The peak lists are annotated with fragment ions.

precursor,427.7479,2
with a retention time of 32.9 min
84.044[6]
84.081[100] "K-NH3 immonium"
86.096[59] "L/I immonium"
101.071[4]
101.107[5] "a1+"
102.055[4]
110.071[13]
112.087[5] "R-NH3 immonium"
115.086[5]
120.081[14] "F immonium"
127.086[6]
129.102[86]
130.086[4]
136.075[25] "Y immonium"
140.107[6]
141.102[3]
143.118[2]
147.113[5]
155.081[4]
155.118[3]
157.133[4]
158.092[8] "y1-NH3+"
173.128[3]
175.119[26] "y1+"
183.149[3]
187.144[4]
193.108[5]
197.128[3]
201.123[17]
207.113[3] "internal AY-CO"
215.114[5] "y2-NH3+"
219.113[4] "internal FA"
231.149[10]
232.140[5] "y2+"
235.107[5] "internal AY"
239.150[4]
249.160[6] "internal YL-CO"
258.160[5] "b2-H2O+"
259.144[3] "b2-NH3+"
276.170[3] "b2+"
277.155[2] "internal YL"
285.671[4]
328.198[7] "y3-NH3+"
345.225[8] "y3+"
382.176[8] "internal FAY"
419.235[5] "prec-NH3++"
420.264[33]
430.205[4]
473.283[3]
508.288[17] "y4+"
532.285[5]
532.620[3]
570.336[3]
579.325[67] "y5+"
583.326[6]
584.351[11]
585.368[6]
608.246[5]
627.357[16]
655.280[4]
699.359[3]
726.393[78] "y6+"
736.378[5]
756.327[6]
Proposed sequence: KFAYLGR
Posterior probability: 0.99
Modified residues: none
Elemental formula: C41H63N11O9
Mass error: +0.3 ppm
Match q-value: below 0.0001
Protein match: Large ribosomal subunit protein uL13 (RPL13A, P40429)
Protein positions: 134-140
Organism: Homo sapiens
Measured neutral mass: 853.481 Da
Order not fixed by the main ion series: none

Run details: The study's record names Escherichia coli and Homo sapiens. Recorded for this sample: strain: A549; material: cells; treatment: no fixation; dose: 1 mM labeling reagent; time: 30 min labeling; medium: Ham's F-12K with 10% FBS. Protease used: trypsin. Mass spectrometer Orbitrap Eclipse, fragmentation HCD.